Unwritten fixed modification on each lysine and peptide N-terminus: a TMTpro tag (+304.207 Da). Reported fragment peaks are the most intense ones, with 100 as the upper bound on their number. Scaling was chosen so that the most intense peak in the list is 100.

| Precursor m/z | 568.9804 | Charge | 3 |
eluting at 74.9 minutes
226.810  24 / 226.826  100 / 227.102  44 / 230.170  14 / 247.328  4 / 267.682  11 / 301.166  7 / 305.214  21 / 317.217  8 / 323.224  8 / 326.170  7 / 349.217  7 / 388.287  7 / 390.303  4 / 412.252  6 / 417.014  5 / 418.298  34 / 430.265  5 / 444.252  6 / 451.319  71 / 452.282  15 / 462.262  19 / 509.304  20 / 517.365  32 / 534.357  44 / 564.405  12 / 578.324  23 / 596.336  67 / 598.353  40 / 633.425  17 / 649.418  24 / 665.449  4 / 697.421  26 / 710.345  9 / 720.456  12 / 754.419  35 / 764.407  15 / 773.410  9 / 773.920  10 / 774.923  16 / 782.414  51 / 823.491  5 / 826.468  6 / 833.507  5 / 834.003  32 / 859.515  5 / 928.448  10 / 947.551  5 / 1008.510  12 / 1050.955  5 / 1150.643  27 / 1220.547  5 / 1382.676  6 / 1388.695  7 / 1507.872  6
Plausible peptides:
  FGSWPEVM[Oxidation]K (99%)
Modified residues: oxidation on M8
Mass error: -0.5 ppm
Intensity explained: 50%
Bonds covered: 8 of 8
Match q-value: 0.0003
Residues whose order the peaks leave open: none
Ion assignments:
305.214,intact tag
317.217,y3-64^2
326.170,internal PEV
349.217,y3^2
430.265,y5-64^2
451.319,y1
452.282,b1
462.262,y5^2
509.304,b2
534.357,y2-64
578.324,b3-18
596.336,b3
598.353,y2
633.425,y3-64
697.421,y3
754.419,a4
764.407,b4-18
782.414,b4
826.468,y4
859.515,y5-64
1008.510,b6

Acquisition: The protease here was trypsin. Mass spectrometer: Orbitrap Fusion Lumos.